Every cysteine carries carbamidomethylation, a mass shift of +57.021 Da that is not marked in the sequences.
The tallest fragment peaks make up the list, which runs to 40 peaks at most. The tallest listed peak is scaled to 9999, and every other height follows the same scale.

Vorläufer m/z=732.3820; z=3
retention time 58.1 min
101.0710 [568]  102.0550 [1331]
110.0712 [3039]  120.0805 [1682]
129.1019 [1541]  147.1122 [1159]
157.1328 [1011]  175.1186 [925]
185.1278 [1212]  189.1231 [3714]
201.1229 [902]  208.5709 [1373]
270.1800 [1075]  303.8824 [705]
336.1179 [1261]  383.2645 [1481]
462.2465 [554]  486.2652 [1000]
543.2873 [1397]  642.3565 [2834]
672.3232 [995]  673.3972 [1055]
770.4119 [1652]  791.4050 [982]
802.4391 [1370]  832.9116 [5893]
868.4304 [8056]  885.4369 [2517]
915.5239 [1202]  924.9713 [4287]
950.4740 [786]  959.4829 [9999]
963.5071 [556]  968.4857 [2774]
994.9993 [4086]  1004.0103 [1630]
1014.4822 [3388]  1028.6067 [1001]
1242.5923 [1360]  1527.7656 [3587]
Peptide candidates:
#1 RSLEGVQDELDTLAHALSAIG (0.99)
PTMs: none
Protein match: Tyrosine 3-monooxygenase (TH, P07101)
Location: 508-528
Species: Homo sapiens
Observed mass: 2194.124 Da
Order not shown by the fragments: R1-E4, L10-D11, L13-A14, I20-G21
Fragment matches: 101.0710: imm(Q), 102.0550: imm(E), 110.0712: imm(H), 157.1328: internal-LA-CO, 185.1278: internal-LA, 189.1231: y2, 201.1229: internal-SL, 486.2652: b4, 543.2873: b5, 642.3565: b6, 672.3232: b12++, 770.4119: b7, 832.9116: b15++, 868.4304: b16++, 885.4369: b8, 924.9713: b17++, 959.4829: b18-H2O++, 968.4857: b18++, 994.9993: b19-H2O++, 1004.0103: b19++, 1014.4822: b9, 1242.5923: b11, 1527.7656: b14

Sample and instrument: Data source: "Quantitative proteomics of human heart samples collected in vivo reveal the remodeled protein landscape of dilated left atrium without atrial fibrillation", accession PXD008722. The origin of the sample is Homo sapiens. Conditions of this sample: material: right atrium biopsy; clinical group: mitral valve regurgitation; fraction: 2. The sample was digested using trypsin. These are HCD spectra acquired on Q Exactive.